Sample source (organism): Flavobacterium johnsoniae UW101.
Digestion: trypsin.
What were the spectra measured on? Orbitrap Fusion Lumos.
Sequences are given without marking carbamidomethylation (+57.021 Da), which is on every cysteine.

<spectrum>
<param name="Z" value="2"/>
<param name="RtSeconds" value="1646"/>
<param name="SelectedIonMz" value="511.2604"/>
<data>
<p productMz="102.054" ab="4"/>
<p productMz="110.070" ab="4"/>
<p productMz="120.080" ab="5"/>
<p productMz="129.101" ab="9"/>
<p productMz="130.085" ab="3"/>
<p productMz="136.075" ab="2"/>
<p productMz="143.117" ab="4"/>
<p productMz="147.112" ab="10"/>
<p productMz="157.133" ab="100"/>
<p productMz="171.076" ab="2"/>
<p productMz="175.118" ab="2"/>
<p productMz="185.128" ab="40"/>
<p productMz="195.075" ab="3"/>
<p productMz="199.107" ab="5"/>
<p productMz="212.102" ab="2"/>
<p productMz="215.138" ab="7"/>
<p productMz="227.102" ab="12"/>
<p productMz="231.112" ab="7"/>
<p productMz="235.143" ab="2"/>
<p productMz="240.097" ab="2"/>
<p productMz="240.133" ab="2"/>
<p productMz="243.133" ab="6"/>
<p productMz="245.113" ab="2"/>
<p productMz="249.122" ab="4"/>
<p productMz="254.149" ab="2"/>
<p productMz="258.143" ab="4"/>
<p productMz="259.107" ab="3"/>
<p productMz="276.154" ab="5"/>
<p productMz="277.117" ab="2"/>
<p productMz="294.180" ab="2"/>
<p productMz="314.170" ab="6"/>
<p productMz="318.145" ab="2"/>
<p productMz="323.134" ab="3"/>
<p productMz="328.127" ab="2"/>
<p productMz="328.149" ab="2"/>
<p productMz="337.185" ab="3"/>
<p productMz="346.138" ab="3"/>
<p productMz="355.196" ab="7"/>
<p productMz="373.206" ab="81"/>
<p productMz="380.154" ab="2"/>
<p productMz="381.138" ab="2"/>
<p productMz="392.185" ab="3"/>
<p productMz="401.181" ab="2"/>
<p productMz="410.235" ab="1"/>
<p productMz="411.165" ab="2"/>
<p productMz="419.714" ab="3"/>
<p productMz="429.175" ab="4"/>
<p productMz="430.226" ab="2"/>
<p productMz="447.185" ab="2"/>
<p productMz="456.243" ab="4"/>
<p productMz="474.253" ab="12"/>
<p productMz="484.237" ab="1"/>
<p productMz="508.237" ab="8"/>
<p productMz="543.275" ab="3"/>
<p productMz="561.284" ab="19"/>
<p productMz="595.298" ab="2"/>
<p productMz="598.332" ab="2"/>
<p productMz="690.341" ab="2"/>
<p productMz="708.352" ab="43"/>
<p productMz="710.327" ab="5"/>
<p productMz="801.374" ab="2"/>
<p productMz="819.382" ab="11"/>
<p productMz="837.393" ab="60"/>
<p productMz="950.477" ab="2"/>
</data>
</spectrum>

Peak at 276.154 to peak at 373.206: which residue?
Difference 97.052, in line with proline (P) (residue mass 97.053).

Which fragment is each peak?
102.054,E immonium
120.080,F immonium
129.101,y_1-H2O+
130.085,y_1-NH3+
147.112,y_1+
157.133,a_2+
185.128,b_2+
199.107,int(TP)
215.138,int(LE-CO)
227.102,int(PE)
243.133,int(LE)
249.122,int(EF-CO)
258.143,y_2-H2O+
259.107,int(EF-H2O)
276.154,y_2+
277.117,int(EF)
314.170,b_3+
328.149,int(TPE)
355.196,y_3-H2O+
373.206,y_3+
456.243,y_4-H2O+
474.253,y_4+
543.275,y_5-H2O+
561.284,y_5+
690.341,y_6-H2O+
708.352,y_6+
819.382,y_7-H2O+
837.393,y_7+
950.477,y_8+

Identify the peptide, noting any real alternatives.
- ALEFSTPEK, probability 99%

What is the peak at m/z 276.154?
Ion y_2+ is the peak at m/z 276.154: the last 2 residues (EK), charge 1+.

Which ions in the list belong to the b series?
b2 and b3.

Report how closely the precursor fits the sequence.
theoretical_mz=511.2637; error=-6.4 ppm.